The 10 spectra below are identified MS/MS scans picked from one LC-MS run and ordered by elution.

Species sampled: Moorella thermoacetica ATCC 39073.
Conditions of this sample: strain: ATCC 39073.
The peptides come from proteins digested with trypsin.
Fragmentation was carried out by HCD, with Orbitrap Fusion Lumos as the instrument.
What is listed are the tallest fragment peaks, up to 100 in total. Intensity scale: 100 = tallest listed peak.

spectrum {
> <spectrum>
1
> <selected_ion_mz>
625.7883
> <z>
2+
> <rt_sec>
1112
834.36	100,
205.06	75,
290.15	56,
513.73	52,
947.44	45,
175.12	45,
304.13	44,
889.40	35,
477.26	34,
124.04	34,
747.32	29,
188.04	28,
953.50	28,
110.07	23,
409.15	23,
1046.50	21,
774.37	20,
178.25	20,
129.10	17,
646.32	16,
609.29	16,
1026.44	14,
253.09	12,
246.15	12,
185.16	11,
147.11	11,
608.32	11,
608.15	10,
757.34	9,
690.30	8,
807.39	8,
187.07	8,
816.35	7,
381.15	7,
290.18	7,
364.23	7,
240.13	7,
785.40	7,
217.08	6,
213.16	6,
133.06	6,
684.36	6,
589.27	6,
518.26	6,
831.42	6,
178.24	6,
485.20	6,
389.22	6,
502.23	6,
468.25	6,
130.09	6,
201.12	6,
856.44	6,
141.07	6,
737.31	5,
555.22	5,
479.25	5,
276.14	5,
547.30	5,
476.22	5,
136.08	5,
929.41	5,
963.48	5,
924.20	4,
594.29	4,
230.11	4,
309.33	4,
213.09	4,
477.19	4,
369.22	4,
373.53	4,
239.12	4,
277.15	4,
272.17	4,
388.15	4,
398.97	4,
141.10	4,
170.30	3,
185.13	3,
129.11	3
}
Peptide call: GM[Oxidation]VISGTSPDDR
Probability correct: 0.99
Intensity explained: 43%
Backbone bonds with an ion: 8 of 11
Observed mass: 1249.562 Da
Ions assigned: 141.07 (b2-CH4SO), 175.12 (y1), 201.12 (internal-IS), 205.06 (b2), 213.09 (internal-PD), 213.16 (internal-VI), 240.13 (b3-CH4SO), 276.14 (a3), 290.15 (y2), 304.13 (b3), 388.15 (y3-NH3), 485.20 (y4-NH3), 502.23 (y4), 690.30 (y6), 747.32 (y7), 816.35 (y8-H2O), 834.36 (y8), 947.44 (y9), 1046.50 (y10)

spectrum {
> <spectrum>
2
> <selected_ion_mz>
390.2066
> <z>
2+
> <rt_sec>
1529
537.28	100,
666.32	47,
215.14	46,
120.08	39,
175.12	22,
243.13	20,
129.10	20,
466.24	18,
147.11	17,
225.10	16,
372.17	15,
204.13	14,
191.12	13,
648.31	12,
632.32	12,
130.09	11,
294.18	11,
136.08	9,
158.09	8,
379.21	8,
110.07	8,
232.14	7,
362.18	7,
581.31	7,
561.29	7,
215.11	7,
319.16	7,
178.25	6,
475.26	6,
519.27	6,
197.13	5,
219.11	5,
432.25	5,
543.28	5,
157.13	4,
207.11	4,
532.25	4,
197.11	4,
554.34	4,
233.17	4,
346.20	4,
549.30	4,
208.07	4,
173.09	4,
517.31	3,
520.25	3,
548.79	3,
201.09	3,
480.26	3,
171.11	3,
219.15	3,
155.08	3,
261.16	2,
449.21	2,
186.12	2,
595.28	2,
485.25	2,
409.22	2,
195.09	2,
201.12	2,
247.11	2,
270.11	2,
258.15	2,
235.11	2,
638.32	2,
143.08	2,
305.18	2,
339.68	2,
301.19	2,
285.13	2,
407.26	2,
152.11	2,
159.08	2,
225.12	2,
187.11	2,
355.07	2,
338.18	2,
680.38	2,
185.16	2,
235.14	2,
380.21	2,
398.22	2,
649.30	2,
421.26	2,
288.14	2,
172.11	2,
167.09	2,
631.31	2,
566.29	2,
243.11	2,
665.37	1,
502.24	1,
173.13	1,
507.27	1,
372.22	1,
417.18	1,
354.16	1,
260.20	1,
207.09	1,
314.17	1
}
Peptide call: LEASFGR
Probability correct: 0.99
Intensity explained: 54%
Backbone bonds with an ion: 6 of 6
Observed mass: 778.399 Da
Ions assigned: 120.08 (F immonium), 158.09 (y1-NH3), 159.08 (internal-AS), 173.09 (internal-EA-CO), 175.12 (y1), 201.09 (internal-EA), 207.11 (internal-SF-CO), 215.11 (y2-NH3), 215.14 (a2), 225.12 (b2-H2O), 232.14 (y2), 235.11 (internal-SF), 243.13 (b2), 314.17 (b3), 362.18 (y3-NH3), 379.21 (y3), 449.21 (y4-NH3), 466.24 (y4), 519.27 (y5-H2O), 520.25 (y5-NH3), 537.28 (y5), 648.31 (y6-H2O), 666.32 (y6)

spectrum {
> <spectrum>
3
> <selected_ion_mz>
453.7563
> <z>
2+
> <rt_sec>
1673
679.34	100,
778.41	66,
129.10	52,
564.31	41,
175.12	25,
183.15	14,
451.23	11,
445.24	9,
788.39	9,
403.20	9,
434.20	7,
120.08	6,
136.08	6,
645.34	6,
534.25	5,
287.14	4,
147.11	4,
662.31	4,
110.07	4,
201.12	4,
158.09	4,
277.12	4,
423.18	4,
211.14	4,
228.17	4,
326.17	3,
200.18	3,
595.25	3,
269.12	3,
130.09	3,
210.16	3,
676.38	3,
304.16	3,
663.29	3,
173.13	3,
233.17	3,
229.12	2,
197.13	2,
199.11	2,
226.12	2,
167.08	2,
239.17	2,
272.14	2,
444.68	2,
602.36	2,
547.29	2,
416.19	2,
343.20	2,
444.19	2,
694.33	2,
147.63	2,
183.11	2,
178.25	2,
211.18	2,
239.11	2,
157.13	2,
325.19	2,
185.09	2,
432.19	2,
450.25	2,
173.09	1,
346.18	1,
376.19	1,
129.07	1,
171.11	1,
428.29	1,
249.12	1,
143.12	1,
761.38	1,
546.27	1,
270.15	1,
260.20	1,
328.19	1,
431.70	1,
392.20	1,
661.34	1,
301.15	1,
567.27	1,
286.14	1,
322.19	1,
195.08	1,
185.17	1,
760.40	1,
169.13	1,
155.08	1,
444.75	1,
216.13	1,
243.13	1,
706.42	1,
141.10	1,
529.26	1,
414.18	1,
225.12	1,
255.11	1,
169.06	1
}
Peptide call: KVDIFER
Probability correct: 0.99
Intensity explained: 60%
Backbone bonds with an ion: 6 of 6
Observed mass: 905.498 Da
Ions assigned: 120.08 (F immonium), 158.09 (y1-NH3), 175.12 (y1), 200.18 (a2), 210.16 (b2-H2O), 211.14 (b2-NH3), 228.17 (b2), 249.12 (internal-FE-CO), 277.12 (internal-FE), 287.14 (y2-NH3), 304.16 (y2), 325.19 (b3-H2O), 326.17 (b3-NH3), 328.19 (internal-VDI), 343.20 (b3), 376.19 (internal-DIF), 434.20 (y3-NH3), 444.75 (p-H2O(2+)), 445.24 (p-NH3(2+)), 451.23 (y3), 547.29 (y4-NH3), 564.31 (y4), 661.34 (y5-H2O), 662.31 (y5-NH3), 679.34 (y5), 760.40 (y6-H2O), 761.38 (y6-NH3), 778.41 (y6)
Apparently also in the isolation window: KGDMYVEMGGNR, charge 3, m/z 452.87; its peaks: 301.15 (b3), 346.18 (y3), 403.20 (y4), 432.19 (b4), 534.25 (y5), 595.25 (b5), 663.29 (y6), 694.33 (b6)

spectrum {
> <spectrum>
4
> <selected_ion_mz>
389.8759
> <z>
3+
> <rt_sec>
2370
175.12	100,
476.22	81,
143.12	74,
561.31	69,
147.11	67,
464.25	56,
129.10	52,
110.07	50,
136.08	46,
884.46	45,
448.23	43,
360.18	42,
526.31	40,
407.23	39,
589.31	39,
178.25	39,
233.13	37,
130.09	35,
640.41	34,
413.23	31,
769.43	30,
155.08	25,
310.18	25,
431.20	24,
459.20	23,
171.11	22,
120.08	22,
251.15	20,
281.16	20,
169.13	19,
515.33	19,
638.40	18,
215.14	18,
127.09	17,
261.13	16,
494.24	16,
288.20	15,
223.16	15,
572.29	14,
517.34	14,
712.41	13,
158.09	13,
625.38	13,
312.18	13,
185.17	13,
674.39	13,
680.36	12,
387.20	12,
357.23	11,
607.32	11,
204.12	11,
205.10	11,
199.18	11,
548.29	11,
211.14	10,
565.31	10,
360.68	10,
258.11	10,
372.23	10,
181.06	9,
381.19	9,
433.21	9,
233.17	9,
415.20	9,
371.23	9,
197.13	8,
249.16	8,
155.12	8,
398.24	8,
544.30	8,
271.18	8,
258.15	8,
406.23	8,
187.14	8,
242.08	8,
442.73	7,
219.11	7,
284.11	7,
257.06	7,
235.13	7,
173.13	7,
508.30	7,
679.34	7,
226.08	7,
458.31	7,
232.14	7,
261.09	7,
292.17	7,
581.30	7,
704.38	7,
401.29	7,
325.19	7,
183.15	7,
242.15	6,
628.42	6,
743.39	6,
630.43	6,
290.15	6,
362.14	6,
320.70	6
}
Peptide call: ENLHLPGPYK
Probability correct: 0.99
Intensity explained: 35%
Backbone bonds with an ion: 7 of 9
Observed mass: 1166.606 Da
Ions assigned: 110.07 (H immonium), 129.10 (y1-H2O), 130.09 (y1-NH3), 136.08 (Y immonium), 147.11 (y1), 204.12 (y3(2+)), 226.08 (b2-H2O), 281.16 (y5(2+)), 292.17 (y2-H2O), 310.18 (y2), 406.23 (y7(2+)), 407.23 (y3), 415.20 (internal-PGPY), 464.25 (y4), 476.22 (b4-H2O), 494.24 (b4), 561.31 (y5), 589.31 (b5-H2O), 607.32 (b5), 674.39 (y6), 704.38 (b6), 743.39 (b7-H2O)

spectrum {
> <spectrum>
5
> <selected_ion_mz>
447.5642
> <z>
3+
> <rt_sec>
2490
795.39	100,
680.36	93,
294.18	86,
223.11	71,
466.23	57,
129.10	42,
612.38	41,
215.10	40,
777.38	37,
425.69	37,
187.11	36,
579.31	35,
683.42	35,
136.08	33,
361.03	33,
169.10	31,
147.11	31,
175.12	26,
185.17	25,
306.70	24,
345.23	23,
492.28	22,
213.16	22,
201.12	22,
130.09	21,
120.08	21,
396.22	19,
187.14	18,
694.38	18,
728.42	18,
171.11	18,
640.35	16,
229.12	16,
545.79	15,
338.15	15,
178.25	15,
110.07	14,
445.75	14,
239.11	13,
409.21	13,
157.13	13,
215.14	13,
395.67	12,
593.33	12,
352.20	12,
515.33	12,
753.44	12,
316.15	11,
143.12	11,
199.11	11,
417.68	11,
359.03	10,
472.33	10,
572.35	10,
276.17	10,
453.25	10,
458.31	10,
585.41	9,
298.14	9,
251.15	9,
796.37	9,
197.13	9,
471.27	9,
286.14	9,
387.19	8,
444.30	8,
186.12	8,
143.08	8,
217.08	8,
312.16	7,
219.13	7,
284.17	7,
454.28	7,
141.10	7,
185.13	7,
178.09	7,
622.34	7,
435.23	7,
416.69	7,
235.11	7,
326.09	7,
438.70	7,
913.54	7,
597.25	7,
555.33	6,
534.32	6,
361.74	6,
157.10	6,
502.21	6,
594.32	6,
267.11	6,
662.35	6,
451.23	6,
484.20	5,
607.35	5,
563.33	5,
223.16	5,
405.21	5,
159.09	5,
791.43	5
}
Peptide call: SYAEHLWGLHK
Probability correct: 0.90
Intensity explained: 16%
Backbone bonds with an ion: 6 of 10
Observed mass: 1339.671 Da
Ions assigned: 110.07 (H immonium), 129.10 (y1-H2O), 130.09 (y1-NH3), 136.08 (Y immonium), 147.11 (y1), 159.09 (W immonium), 223.11 (a2), 445.75 (y7(2+)), 454.28 (y4), 545.79 (y9(2+)), 640.35 (y5), 753.44 (y6)
Apparently also in the isolation window: VDTLGDFK, charge 2, m/z 447.73; its peaks: 215.10 (b2), 294.18 (y2), 316.15 (b3), 409.21 (y3), 466.23 (y4), 579.31 (y5), 680.36 (y6), 795.39 (y7)

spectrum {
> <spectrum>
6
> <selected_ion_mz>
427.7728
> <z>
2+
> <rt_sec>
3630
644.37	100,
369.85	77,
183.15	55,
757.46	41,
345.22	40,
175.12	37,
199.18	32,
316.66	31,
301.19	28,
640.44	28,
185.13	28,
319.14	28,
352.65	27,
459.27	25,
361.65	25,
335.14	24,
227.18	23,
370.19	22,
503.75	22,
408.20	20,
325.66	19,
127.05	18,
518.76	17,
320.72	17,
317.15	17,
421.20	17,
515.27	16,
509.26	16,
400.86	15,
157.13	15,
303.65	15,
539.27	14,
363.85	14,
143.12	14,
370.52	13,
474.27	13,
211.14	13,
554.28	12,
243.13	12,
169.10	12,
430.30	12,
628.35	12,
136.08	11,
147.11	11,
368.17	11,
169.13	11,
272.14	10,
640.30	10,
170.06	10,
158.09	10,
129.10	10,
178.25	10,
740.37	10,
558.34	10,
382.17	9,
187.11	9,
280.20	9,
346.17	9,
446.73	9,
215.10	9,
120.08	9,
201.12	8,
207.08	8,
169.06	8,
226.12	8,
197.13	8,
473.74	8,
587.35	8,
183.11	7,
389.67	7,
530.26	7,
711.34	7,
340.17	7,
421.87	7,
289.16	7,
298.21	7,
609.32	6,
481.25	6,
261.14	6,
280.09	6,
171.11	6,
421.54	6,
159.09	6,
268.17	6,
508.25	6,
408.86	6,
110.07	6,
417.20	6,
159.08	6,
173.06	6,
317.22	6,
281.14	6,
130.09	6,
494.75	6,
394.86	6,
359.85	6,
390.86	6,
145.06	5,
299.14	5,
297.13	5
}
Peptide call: VDPLLGLK
Probability correct: 0.90
Intensity explained: 7%
Backbone bonds with an ion: 4 of 7
Observed mass: 853.531 Da
Ions assigned: 129.10 (y1-H2O), 130.09 (y1-NH3), 147.11 (y1), 187.11 (a2), 215.10 (b2), 317.22 (y3), 320.72 (y6(2+)), 430.30 (y4), 640.44 (y6)

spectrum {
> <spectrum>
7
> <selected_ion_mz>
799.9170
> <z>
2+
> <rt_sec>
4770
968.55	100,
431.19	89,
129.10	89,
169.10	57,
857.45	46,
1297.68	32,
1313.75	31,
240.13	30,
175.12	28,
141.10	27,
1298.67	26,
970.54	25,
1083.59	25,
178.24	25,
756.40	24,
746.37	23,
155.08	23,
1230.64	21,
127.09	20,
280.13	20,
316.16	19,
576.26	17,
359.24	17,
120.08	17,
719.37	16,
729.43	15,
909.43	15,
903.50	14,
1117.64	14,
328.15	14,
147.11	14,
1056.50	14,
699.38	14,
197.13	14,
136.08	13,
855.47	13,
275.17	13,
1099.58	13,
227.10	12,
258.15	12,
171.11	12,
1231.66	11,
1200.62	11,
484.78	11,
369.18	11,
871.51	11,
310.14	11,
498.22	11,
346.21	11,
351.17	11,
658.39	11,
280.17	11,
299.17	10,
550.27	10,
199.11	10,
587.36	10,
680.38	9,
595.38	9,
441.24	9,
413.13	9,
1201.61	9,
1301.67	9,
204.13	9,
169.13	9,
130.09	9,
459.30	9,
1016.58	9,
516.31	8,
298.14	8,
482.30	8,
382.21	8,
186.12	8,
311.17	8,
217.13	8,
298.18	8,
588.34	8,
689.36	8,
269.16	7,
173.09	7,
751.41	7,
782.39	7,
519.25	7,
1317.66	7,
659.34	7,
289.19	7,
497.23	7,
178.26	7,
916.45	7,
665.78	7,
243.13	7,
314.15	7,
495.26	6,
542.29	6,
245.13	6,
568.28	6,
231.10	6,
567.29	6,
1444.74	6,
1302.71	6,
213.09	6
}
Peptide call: EAPAFDPAAAAANLAAK
Probability correct: 0.99
Intensity explained: 38%
Backbone bonds with an ion: 11 of 16
Observed mass: 1597.819 Da
Ions assigned: 120.08 (F immonium), 129.10 (y1-H2O), 130.09 (y1-NH3), 147.11 (y1), 173.09 (a2), 240.13 (internal-APA), 280.13 (b3-H2O), 289.19 (y3), 298.14 (b3), 299.17 (internal-ANL), 311.17 (internal-PAAA), 316.16 (internal-PAF), 351.17 (b4-H2O), 369.18 (b4), 382.21 (internal-PAAAA), 431.19 (internal-PAFD), 484.78 (y11(2+)), 516.31 (y5), 542.29 (y12(2+)), 587.36 (y6), 658.39 (y7), 729.43 (y8), 871.51 (y10), 968.55 (y11), 1083.59 (y12), 1230.64 (y13), 1301.67 (y14)

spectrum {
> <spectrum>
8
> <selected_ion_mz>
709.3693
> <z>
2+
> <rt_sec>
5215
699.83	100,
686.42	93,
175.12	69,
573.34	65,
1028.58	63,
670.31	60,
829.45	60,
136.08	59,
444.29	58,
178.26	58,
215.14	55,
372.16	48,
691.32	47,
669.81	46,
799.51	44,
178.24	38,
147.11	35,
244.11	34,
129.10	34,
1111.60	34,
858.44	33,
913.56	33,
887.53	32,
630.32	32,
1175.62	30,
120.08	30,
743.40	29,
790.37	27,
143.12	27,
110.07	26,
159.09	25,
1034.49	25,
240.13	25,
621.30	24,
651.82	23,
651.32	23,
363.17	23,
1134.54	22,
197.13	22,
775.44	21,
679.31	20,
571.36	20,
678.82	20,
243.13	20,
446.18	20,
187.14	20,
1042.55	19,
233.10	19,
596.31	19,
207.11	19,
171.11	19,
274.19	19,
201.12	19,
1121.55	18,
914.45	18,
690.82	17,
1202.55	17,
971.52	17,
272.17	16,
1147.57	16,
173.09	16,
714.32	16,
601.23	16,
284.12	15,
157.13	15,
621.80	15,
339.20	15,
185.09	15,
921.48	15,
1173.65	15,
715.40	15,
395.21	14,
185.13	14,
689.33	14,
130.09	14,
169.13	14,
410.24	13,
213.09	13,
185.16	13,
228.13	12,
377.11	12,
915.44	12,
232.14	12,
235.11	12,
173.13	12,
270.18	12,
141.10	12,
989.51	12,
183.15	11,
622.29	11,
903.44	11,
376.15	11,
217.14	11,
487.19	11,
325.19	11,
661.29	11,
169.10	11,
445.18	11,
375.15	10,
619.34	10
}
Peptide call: EIM[Oxidation]DNLLEGIVR
Probability correct: 0.99
Intensity explained: 27%
Backbone bonds with an ion: 9 of 11
Observed mass: 1416.724 Da
Ions assigned: 175.12 (y1), 215.14 (a2), 243.13 (b2), 270.18 (internal-GIV), 274.19 (y2), 372.16 (b3-H2O), 376.15 (internal-IM[Oxidation]D), 377.11 (internal-M[Oxidation]DN), 444.29 (y4), 487.19 (b4-H2O), 573.34 (y5), 601.23 (b5-H2O), 686.42 (y6), 714.32 (b6-H2O), 799.51 (y7), 913.56 (y8), 1028.58 (y9), 1175.62 (y10)

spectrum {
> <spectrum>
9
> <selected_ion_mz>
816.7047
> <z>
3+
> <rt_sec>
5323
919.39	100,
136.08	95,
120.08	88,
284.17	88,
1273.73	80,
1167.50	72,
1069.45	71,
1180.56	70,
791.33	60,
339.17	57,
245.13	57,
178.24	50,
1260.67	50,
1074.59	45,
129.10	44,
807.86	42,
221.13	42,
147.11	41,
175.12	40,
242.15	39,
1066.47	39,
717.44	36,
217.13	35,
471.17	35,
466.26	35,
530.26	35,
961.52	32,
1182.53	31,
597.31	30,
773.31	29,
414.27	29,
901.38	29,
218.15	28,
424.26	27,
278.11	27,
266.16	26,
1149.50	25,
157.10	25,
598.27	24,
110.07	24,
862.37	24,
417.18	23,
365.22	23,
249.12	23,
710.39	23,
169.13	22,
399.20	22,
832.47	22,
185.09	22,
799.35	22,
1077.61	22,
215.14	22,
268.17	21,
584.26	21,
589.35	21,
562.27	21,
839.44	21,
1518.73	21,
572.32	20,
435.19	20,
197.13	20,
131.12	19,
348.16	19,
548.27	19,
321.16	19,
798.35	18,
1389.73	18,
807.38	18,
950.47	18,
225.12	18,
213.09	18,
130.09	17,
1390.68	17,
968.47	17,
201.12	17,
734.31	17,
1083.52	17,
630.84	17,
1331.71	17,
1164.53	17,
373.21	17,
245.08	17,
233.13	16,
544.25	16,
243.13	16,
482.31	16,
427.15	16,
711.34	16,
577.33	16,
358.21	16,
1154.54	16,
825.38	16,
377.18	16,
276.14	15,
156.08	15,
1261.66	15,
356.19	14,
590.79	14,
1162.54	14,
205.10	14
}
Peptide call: SPYSIYNEDLVTFGAGGDYDHK
Probability correct: 0.98
Intensity explained: 43%
Backbone bonds with an ion: 18 of 21
Observed mass: 2447.092 Da
Ions assigned: 110.07 (H immonium), 120.08 (F immonium), 129.10 (y1-H2O), 130.09 (y1-NH3), 136.08 (Y immonium), 147.11 (y1), 157.10 (a2), 185.09 (b2), 266.16 (y2-H2O), 276.14 (internal-FGA), 284.17 (y2), 348.16 (b3), 377.18 (internal-TFGA), 399.20 (y3), 417.18 (b4-H2O), 435.19 (b4), 530.26 (b5-H2O), 544.25 (y4-H2O), 548.27 (b5), 562.27 (y4), 584.26 (y11(2+)), 711.34 (b6), 734.31 (y6), 773.31 (y7-H2O), 791.33 (y7), 807.38 (b7-H2O), 825.38 (b7), 862.37 (y8), 901.38 (y9-H2O), 919.39 (y9), 1066.47 (y10), 1069.45 (b9), 1149.50 (y11-H2O), 1154.54 (a10), 1164.53 (b10-H2O), 1167.50 (y11), 1182.53 (b10)

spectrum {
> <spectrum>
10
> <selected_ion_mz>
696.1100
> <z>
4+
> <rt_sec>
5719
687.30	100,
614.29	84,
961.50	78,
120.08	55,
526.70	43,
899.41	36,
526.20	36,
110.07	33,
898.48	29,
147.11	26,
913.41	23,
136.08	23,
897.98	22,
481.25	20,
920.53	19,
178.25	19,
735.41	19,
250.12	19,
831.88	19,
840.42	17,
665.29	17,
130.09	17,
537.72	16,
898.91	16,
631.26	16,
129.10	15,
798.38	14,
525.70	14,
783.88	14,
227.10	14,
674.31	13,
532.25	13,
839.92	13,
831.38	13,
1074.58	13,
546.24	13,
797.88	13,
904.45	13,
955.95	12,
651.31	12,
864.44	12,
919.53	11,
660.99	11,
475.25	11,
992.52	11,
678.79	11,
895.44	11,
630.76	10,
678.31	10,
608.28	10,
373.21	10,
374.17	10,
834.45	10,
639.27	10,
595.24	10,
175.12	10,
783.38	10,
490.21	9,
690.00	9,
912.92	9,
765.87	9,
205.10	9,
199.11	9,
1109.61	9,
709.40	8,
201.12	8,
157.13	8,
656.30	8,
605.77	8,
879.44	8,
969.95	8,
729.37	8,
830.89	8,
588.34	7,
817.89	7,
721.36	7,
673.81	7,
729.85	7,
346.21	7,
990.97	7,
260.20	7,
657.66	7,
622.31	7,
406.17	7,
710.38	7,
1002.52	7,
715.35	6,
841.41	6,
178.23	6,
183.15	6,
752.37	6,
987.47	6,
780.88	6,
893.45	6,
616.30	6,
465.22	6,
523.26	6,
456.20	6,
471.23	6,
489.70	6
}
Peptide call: FGM[Oxidation]NVTLAHPPEFHLLPEFIEQAK
Probability correct: 0.90
Intensity explained: 31%
Backbone bonds with an ion: 11 of 23
Observed mass: 2780.411 Da
Ions assigned: 110.07 (H immonium), 120.08 (F immonium), 129.10 (y1-H2O), 130.09 (y1-NH3), 147.11 (y1), 201.12 (y2-NH3), 205.10 (b2), 346.21 (y3), 374.17 (internal-PEF), 471.23 (internal-PPEF), 475.25 (y4), 481.25 (y8(2+)), 532.25 (b14(3+)), 588.34 (y5), 608.28 (internal-PPEFH), 616.30 (internal-PEFIE), 721.36 (internal-PPEFHL), 735.41 (y6), 797.88 (b14(2+)), 798.38 (b14(2+) isotope), 864.44 (y7), 897.98 (y15(2+)), 898.48 (y15(2+) isotope), 961.50 (y8), 987.47 (b9), 1074.58 (y9)